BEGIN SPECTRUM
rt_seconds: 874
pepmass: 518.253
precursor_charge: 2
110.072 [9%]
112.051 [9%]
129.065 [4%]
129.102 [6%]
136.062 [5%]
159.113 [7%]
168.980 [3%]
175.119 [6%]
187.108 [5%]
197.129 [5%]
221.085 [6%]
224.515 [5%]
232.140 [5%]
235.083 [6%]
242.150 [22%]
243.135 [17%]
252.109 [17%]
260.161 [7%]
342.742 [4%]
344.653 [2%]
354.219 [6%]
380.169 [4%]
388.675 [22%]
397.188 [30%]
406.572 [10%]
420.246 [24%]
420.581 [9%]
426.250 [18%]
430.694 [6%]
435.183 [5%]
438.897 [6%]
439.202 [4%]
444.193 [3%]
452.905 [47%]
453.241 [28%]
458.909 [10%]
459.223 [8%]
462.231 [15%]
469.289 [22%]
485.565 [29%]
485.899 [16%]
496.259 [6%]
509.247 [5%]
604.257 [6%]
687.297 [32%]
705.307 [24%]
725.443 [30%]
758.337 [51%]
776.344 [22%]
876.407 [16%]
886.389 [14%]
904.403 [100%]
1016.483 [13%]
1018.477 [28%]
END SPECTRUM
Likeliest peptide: NHQHSTAQL (0.99)
Mods: none; Molecular formula: C42H66N16O15; Monoisotopic mass: 1034.4894 Da; Explained intensity: 46%; Bonds covered: 6 of 8; From protein: Zinc finger and BTB domain-containing protein 1 (ZBTB1, Q9Y2K1); Protein positions: 55-63; Species: Homo sapiens; Observed mass: 1034.491 Da; Stretches of unproven order: N1-H2, H4-S5
Annotated peaks: 110.072 is H immonium, 235.083 is b2-NH3, 242.150 is y2-H2O, 243.135 is y2-NH3, 252.109 is b2, 260.161 is y2, 380.169 is b3, 388.675 is b7²⁺, 444.193 is b8-NH3²⁺, 509.247 is precursor-H2O²⁺, 604.257 is b5, 687.297 is b6-H2O, 705.307 is b6, 758.337 is b7-H2O, 776.344 is b7, 876.407 is a8, 886.389 is b8-H2O, 904.403 is b8

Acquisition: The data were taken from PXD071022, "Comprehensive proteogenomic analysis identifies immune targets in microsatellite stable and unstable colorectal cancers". The material is from Homo sapiens. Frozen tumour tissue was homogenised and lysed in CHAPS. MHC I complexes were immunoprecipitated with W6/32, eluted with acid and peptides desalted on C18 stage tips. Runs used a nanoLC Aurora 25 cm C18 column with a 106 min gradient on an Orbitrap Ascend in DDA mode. The sample: material: primary tumor tissue (colon); clinical group: colorectal adenocarcinoma; extract: HLA class I peptides (W6/32 immunoprecipitation). Prep note: protease digestion skipped. Instrument = Orbitrap Ascend.